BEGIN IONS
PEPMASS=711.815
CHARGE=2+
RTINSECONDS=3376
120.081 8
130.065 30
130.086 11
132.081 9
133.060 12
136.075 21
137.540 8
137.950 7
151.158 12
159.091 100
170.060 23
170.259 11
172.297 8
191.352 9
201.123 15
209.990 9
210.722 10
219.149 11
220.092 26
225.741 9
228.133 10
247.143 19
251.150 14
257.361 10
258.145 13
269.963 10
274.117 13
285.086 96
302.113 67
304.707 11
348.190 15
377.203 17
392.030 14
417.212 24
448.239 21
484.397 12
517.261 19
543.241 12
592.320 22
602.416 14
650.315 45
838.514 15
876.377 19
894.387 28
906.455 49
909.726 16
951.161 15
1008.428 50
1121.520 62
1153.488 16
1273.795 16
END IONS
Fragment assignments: y1-NH3 (130.086), imm W (159.091), internal-LN (228.133), y2-H2O (258.145), a2 (274.117), b2 (302.113), y3 (377.203), y4 (448.239), y6 (650.315), y8-H2O (876.377), y8 (894.387), y9 (1008.428), y10 (1121.520)
Proposed sequence: WDLNEDAMATEK (99%)
PTMs: none | Molecular formula: C60H91N15O23S | Share of listed intensity explained: 41% | Backbone bonds with an ion: 6 of 11 | Measured neutral mass: 1421.615 Da | Order not fixed by the main ion series: W1-D2, E5-D6, A7-M8, T10-K12

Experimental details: Organism: Candidatus Thiodictyon syntrophicum str. Cad16. Cell pellets lysed in sodium deoxycholate, sonicated, digested with iST kit; nanoLC C18 column, Q Exactive DDA, label-free quantification with MaxQuant. Sample conditions: strain: Cad16T; genome: GCA_002813775.1; material: cells from in situ dialysis bag culture; medium: autotrophic Pfennig's medium II; setting: Lake Cadagno chemocline, in situ. Peptides were generated by digestion with trypsin. Acquired on Q Exactive with HCD.